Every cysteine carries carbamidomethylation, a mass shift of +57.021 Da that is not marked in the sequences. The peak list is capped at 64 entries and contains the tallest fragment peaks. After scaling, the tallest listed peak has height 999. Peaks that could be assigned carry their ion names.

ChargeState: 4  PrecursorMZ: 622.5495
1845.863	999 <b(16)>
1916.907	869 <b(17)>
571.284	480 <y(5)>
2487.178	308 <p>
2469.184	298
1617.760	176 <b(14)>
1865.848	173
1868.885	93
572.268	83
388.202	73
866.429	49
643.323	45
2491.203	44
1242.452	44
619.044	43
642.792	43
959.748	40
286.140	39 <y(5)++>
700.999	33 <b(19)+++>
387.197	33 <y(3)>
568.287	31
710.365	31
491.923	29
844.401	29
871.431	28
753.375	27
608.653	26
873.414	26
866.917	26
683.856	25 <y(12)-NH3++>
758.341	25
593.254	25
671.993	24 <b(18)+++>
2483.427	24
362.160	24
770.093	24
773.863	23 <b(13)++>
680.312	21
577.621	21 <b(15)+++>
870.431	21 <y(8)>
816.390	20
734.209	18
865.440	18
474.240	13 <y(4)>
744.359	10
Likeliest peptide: TEEGLQGHDHK(hib)EVALDAPSPDR - 0.35 or none of these - 0.65
Precursor neutral mass: 2486.169 Da

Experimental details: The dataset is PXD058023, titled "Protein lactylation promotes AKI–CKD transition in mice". Sample species: Mus musculus. Conditions of this sample: material: kidney. Proteins were digested with trypsin. Spectrometer: timsTOF Pro. Peaks come from MaxQuant's processed lists, in which most multiply charged fragments are given as 1+.